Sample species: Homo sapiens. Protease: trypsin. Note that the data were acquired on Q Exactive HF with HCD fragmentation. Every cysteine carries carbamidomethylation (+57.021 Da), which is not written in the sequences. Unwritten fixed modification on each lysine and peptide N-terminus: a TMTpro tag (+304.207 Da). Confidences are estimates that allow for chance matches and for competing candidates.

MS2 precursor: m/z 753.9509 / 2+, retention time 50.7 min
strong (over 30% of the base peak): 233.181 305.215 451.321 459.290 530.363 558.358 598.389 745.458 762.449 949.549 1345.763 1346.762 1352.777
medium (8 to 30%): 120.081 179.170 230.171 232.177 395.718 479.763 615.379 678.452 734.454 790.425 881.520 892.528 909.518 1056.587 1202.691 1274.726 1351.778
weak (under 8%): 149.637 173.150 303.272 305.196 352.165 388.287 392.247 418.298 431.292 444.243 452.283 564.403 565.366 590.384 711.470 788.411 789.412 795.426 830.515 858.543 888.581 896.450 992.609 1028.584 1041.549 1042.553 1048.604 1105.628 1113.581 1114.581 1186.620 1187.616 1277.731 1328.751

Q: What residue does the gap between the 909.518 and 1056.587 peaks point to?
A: With a residue mass of 147.068, phenylalanine (F) matches the gap of 147.069.

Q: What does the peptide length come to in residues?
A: 8 amino acid residues.

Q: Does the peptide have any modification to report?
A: None to report.

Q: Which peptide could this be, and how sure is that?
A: PGVGFFFK
Estimated confidence: 0.99

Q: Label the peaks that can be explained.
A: imm. F at 120.081 | tag ion at 305.215 | int. GFF at 352.165 | a2 at 431.292 | y1 at 451.321 | b2 at 459.290 | a3 at 530.363 | b3 at 558.358 | y2 at 598.389 | b4 at 615.379 | a5 at 734.454 | y3 at 745.458 | b5 at 762.449 | a6 at 881.520 | y4 at 892.528 | b6 at 909.518 | y5 at 949.549 | a7 at 1028.584 | b7 at 1056.587